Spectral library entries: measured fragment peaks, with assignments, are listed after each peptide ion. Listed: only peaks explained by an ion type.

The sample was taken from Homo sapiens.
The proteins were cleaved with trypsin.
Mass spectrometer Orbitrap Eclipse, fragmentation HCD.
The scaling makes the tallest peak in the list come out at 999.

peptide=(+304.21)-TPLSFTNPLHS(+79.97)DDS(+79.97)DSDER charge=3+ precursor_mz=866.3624
[110.071,307] [H immonium], [120.080,298] [F immonium],
[175.118,253] [y1], [183.149,124] [internal PL-CO],
[207.112,77] [internal SF-CO], [211.144,47] [internal PL],
[216.097,45] [internal TN], [235.107,45] [internal SF],
[280.165,52] [internal PLS-H2O], [286.150,66] [y2-H2O],
[287.134,66] [y2-NH3], [298.175,61] [internal PLS],
[304.161,999] [y2], [305.214,69] [tag ion],
[378.267,71] [a1], [406.262,669] [b1],
[488.209,48] [y4-H2O], [506.219,307] [y4],
[588.404,97] [a3], [612.693,91] [y10-H3PO4 2+],
[616.398,378] [b3], [621.246,63] [y5],
[685.419,250] [b4-H2O], [690.267,177] [y6-H3PO4],
[703.430,398] [b4], [805.294,231] [y7-H3PO4],
[822.502,56] [a5], [832.487,55] [b5-H2O],
[850.497,137] [b5], [920.320,101] [y8-H3PO4],
[933.534,70] [b6-H2O], [951.545,89] [b6],
[1047.576,64] [b7-H2O], [1065.587,295] [b7],
[1087.317,72] [y9-H3PO4], [1275.724,47] [b9]
Estimated confidence: very high, 99%

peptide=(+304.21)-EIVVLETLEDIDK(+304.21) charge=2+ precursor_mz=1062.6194
[197.127,41] [internal TL-H2O], [213.159,51] [internal IV],
[215.138,47] [internal TL], [243.133,56] [internal LE],
[245.076,30] [internal ED], [305.213,257] [tag ion],
[326.170,63] [internal LET-H2O], [344.180,33] [internal LET],
[406.261,129] [a1], [434.256,871] [b1],
[451.319,586] [y1], [459.207,38] [internal TLED],
[519.345,196] [a2], [547.340,775] [b2],
[566.346,251] [y2], [618.413,138] [a3],
[646.408,999] [b3], [679.429,247] [y3],
[717.481,60] [a4], [745.476,682] [b4],
[794.456,168] [y4], [858.560,297] [b5],
[923.499,138] [y5], [987.602,237] [b6],
[1036.582,86] [y6], [1070.638,137] [b7-H2O],
[1088.650,116] [b7], [1137.628,108] [y7],
[1183.723,45] [b8-H2O], [1266.672,75] [y8],
[1330.777,40] [b9], [1379.756,110] [y9],
[1445.804,112] [b10], [1478.825,73] [y10],
[1673.919,29] [b12]
Estimated confidence: very high, 99%

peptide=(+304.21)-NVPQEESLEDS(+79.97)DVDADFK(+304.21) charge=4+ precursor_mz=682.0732
[120.081,221] [F immonium], [159.076,71] [internal DA-CO],
[173.128,45] [internal SL-CO], [187.071,62] [internal DA],
[198.123,20] [internal PQ-CO], [201.123,26] [internal SL],
[226.118,152] [internal PQ], [241.081,33] [internal EE-H2O],
[243.133,21] [internal LE], [259.092,25] [internal EE],
[299.698,50] [y2 2+], [302.098,39] [internal DAD],
[305.214,57] [tag ion], [355.160,127] [internal PQE],
[391.262,31] [a1], [419.257,488] [b1],
[451.319,616] [y1], [484.203,62] [internal PQEE],
[490.330,238] [a2], [518.325,999] [b2],
[571.235,24] [internal PQEES], [598.388,309] [y2],
[695.404,28] [y3-H2O], [713.414,174] [y3],
[715.438,19] [a4], [743.436,149] [b4],
[784.451,75] [y4], [872.477,64] [b5],
[881.467,24] [y5-H2O], [899.477,92] [y5],
[1001.518,48] [b6], [1070.540,52] [b7-H2O],
[1088.550,41] [b7], [1201.632,21] [b8]
Estimated confidence: high, 95%

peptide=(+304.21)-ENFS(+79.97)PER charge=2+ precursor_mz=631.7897
[158.092,31] [y1-NH3], [175.118,262] [y1],
[199.107,15] [internal PE-CO], [227.102,29] [internal PE],
[305.214,19] [tag ion], [383.203,18] [y3-H2O],
[384.187,66] [y3-NH3], [401.213,320] [y3],
[406.261,17] [a1], [434.256,70] [b1],
[470.235,42] [y4-H3PO4], [520.305,16] [a2],
[548.299,95] [b2], [582.801,999] [prec-H3PO4 2+],
[617.302,38] [y5-H3PO4], [667.372,36] [a3],
[695.366,39] [b3], [731.345,111] [y6-H3PO4],
[764.388,146] [b4-H3PO4], [990.476,34] [b6-H3PO4]
Estimated confidence: very high, 99%